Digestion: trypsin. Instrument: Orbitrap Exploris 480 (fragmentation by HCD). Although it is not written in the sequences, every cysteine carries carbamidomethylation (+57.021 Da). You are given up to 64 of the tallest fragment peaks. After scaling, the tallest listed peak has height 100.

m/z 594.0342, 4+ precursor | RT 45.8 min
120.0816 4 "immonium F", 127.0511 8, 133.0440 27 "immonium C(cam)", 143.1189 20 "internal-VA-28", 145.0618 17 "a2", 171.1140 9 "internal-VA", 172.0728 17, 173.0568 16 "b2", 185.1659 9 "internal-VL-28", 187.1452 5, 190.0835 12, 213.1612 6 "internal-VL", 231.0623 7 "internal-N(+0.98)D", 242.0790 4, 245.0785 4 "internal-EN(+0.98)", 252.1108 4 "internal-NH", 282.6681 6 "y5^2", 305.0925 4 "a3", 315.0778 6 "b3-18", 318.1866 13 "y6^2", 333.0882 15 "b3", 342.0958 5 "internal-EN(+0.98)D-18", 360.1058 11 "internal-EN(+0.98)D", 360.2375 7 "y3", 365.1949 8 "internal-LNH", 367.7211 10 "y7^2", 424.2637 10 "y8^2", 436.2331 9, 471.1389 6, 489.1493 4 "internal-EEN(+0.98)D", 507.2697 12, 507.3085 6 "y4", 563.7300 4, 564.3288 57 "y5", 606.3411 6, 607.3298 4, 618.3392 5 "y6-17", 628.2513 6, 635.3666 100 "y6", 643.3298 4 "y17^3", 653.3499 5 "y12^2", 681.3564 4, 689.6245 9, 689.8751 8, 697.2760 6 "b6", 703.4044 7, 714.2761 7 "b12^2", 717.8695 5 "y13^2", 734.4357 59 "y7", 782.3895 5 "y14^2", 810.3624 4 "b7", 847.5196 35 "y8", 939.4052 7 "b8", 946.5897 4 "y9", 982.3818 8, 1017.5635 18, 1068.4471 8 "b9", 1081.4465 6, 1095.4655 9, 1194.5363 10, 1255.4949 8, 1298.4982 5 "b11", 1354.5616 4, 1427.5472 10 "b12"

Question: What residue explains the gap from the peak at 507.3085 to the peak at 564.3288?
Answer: That is a gap of 57.0203, so it matches glycine (G) (residue mass 57.0215).

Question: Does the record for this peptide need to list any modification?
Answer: Modified: yes (deamidation on N10).

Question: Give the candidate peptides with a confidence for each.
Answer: DGCLNHIEEN(+0.98)DEVLVAGFGRK
Certainty: 0.95

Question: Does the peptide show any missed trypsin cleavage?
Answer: After R20; 1 in total.

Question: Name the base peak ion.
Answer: At m/z 635.3666 the ion is y6, which denotes the last 6 residues (AGFGRK), charge 1+.

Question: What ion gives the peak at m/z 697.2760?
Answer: m/z 697.2760 is assigned as b6, that is, the first 6 residues (DGCLNH), charge 1+.